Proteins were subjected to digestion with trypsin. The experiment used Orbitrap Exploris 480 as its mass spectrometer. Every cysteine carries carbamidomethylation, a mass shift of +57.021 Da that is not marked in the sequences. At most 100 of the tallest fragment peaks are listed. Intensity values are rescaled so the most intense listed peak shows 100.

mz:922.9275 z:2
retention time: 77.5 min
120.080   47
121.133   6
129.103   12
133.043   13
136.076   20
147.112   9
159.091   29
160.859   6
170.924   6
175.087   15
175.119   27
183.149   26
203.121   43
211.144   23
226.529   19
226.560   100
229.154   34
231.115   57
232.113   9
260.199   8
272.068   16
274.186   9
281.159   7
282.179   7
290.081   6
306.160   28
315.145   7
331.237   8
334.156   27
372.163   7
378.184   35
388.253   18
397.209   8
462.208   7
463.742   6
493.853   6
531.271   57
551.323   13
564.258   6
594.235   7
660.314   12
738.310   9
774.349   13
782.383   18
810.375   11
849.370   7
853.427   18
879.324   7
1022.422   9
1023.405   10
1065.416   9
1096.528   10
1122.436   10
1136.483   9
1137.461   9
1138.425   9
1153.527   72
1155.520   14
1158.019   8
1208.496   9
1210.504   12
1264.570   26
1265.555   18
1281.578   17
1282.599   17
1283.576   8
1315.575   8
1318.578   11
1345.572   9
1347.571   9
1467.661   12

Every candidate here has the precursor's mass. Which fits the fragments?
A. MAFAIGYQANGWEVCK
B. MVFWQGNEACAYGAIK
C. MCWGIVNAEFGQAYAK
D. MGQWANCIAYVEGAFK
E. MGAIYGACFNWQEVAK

B, that is, MVFWQGNEACAYGAIK.

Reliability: almost certain, 99%
Marked peaks: immonium F 120.080, y1-H2O 129.103, immonium C(cam) 133.043, immonium Y 136.076, y1 147.112, immonium W 159.091, a2 203.121, b2 231.115, y2 260.199, y3 331.237, int(WQG) 372.163, b3 378.184, y4 388.253, y5 551.323, b4 564.258, y7 782.383, y8 853.427, y10 1096.528, y11-NH3 1136.483, y11 1153.527, y12-NH3 1264.570, y12 1281.578, y13 1467.661